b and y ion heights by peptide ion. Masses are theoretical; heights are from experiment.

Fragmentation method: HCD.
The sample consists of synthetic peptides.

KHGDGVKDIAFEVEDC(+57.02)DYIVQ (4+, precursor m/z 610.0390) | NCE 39
147.076 100 y1
246.145 27 y2
266.161 9 b2
323.183 1 b3
419.214 4 b8(2+)
438.210 6 b4
475.756 3 b9(2+)
511.275 11 b10(2+)
584.809 10 b11(2+)
594.299 10 b6
649.330 12 b12(2+)
698.865 7 b13(2+)
763.386 3 b14(2+)
820.899 3 b15(2+)
837.421 5 b8
950.505 3 b9
958.428 3 b17(2+)
1021.543 5 b10
1168.611 2 b11
1297.654 2 b12

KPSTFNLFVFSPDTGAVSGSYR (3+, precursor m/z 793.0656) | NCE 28
157.097 2 b3(2+)
175.119 3 y1
226.155 2 b2
313.187 1 b3
334.672 1 y6(2+)
338.177 3 b6(2+)
338.182 3 y2
394.719 6 b7(2+)
425.214 2 y3
449.225 1 y9(2+)
468.253 10 b8(2+)
482.236 21 y4
517.787 9 b9(2+)
555.265 100 y11(2+)
561.303 4 b5
569.268 47 y5
591.321 5 b10(2+)
598.781 26 y12(2+)
634.837 7 b11(2+)
668.336 31 y6
672.315 3 y13(2+)
675.346 8 b6
683.364 1 b12(2+)
721.849 1 y14(2+)
739.373 15 y7
740.877 1 b13(2+)
788.430 25 b7
791.401 2 b14(2+)
796.395 39 y8
819.912 1 b15(2+)
855.430 2 b16(2+)
897.442 25 y9
935.499 33 b8
1012.469 13 y10
1034.567 43 b9
1109.522 81 y11
1181.635 19 b10
1196.554 22 y12
1268.667 25 b11
1343.623 15 y13
1442.691 2 y14
1480.747 2 b13

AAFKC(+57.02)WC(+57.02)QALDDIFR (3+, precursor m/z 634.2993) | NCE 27
143.081 17 b2
175.119 11 y1
322.187 10 y2
435.271 15 y3
462.696 14 b7(2+)
526.726 21 b8(2+)
550.298 29 y4
562.244 29 b9(2+)
569.271 3 y9(2+)
578.276 11 b5
665.325 100 y5
733.813 3 b12(2+)
742.326 3 y11(2+)
764.355 17 b6
778.409 88 y6
806.374 23 y12(2+)
849.446 64 y7
879.908 73 y13(2+)
915.427 11 y14(2+)
924.385 11 b7
977.505 16 y8
1052.444 3 b8
1123.481 9 b9

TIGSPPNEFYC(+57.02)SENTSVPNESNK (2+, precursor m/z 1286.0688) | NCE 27
215.139 2 b2
261.156 2 y2
272.160 1 b3
348.188 5 y3
359.193 2 b4
456.245 1 b5
477.230 2 y4
591.273 2 y5
653.299 1 y12(2+)
667.341 1 b7
688.326 100 y6
787.394 6 y7
796.384 3 b8
874.427 6 y8
943.452 3 b9
975.474 3 y9
1058.450 1 y18(2+)
1089.517 6 y10
1106.515 4 b10
1106.976 95 y19(2+)
1150.492 3 y20(2+)
1179.003 9 y21(2+)
1218.560 2 y11
1305.592 4 y12
1353.578 1 b12
1465.622 7 y13
1482.621 1 b13
1628.686 5 y14
1697.711 1 b15
1775.754 3 y15
1883.812 4 b17
1904.797 1 y16